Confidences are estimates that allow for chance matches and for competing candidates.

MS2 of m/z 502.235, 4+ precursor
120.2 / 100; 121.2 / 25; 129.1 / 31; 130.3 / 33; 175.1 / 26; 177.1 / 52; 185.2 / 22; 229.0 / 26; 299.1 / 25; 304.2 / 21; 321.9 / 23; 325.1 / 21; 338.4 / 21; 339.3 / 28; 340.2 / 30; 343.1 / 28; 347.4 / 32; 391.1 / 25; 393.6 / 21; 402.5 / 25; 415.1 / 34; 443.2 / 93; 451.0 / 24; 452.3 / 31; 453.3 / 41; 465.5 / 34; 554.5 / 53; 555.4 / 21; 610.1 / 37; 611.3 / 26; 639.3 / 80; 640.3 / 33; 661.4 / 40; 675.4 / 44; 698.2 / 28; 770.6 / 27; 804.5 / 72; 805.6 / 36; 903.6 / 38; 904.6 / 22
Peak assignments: {"675.4": "y5", "338.4": "y5(2+)", "804.5": "y6", "903.6": "y7", "452.3": "y7(2+)", "554.5": "y9(2+)", "340.2": "b3", "453.3": "b4", "639.3": "b6", "129.1": "y1-H2O", "185.2": "b2-H2O", "175.1": "a2", "120.2": "immonium F", "640.3": "b6 13C", "805.6": "y6 13C", "904.6": "y7 13C"}
Ranking: {"DSHLGEMEGFVEFHMLK": "secure, 99%"}
Mods: none
Formula: C89H132N22O27S2
Share of listed intensity explained: 48%
Bond coverage: 7 of 16
Organism: Methylorubrum extorquens
Observed mass: 2004.911 Da
Order not fixed by the main ion series: D1-H3, G5-E6, M7-E8, G9-F10, F13-K17

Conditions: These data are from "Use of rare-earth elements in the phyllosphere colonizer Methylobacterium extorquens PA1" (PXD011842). The biological material was derived from Methylorubrum extorquens PA1. Proteolysis: trypsin. The instrument was Orbitrap Fusion, and the fragmentation method was HCD. Fragment tolerance: 0.5 m/z.